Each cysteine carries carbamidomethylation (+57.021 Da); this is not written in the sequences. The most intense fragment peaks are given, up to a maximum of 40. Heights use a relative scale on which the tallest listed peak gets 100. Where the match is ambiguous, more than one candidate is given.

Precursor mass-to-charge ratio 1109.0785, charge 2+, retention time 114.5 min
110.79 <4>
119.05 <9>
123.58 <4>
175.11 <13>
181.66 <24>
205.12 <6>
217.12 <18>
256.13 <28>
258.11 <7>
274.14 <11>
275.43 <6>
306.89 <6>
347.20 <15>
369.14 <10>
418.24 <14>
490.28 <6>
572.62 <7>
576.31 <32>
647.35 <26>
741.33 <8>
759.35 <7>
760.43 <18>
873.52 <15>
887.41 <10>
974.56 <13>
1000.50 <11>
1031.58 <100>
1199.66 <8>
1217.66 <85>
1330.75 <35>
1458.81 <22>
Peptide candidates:
1) SSVLDQEQLWGTLLASAAATR (firm, 99%)
Modified residues: none
Calculated mass: 2216.1437 Da
Mass error: -0.6 ppm
Intensity explained: 79%
Bonds covered: 12 of 20
Taxon: Mycobacterium tuberculosis
Residues the ladder does not order: S1-V3, L4-E7, S16-A17, A19-R21
Explained peaks: {"256.13": "b3-18", "258.11": "int(QE)", "274.14": "b3", "347.20": "y3", "418.24": "y4", "576.31": "y6", "647.35": "y7", "759.35": "b7", "760.43": "y8", "873.52": "y9", "887.41": "b8", "974.56": "y10", "1000.50": "b9", "1031.58": "y11", "1199.66": "y12-18", "1217.66": "y12", "1330.75": "y13", "1458.81": "y14"}

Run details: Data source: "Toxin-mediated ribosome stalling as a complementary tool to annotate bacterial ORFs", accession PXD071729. Taxon: Mycobacterium tuberculosis H37Rv. Cleavage enzyme: trypsin. The mass spectrometer was Orbitrap Eclipse.